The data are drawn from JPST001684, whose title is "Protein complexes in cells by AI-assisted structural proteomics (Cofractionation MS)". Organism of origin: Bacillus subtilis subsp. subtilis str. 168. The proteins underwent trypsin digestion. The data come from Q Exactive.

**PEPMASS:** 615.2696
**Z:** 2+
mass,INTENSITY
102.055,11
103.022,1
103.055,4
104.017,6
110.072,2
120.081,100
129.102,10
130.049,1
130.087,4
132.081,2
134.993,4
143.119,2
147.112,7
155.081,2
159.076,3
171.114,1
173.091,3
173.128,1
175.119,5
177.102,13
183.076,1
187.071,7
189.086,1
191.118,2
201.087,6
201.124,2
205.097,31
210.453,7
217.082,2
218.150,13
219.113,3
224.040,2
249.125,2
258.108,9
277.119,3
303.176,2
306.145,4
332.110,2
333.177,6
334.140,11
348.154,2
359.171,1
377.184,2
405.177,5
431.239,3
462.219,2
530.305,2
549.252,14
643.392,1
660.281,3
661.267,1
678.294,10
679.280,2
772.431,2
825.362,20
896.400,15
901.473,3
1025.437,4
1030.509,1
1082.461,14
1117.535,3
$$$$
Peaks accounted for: 147.112: y1 +K, 218.150: y2 +A, 333.177: y3 +D, 462.219: y4 +E, 549.252: y5 +S, 678.294: y6 +E, 825.362: y7 +F, 896.400: y8 +A, 1025.437: y9 +E, 1082.461: y10 +G, 205.097: b2 +FG, 334.140: b3 +E, 405.177: b4 +A, 129.102: y1-H2O, 130.087: y1-NH3, 201.124: y2-NH3, 660.281: y6-H2O, 661.267: y6-NH3, 177.102: a2, 306.145: a3, 377.184: a4, 159.076: internal-GE-CO, 173.091: internal-EA-CO, 183.076: internal-EA-H2O, 187.071: internal-GE, 189.086: internal-ES-CO, 191.118: internal-AF-CO, 201.087: internal-EA, 217.082: internal-ES, 219.113: internal-AF, 249.125: internal-FE-CO, 258.108: internal-GEA, 277.119: internal-FE, 332.110: internal-SED, 348.154: internal-EAF, 102.055: immonium E, 120.081: immonium F
Assignment: FGEAFESEDAK - 0.99
Modified residues: none
Precursor error: -0.1 ppm
Explained intensity: 85%
Species: Bacillus subtilis
Neutral mass: 1228.525 Da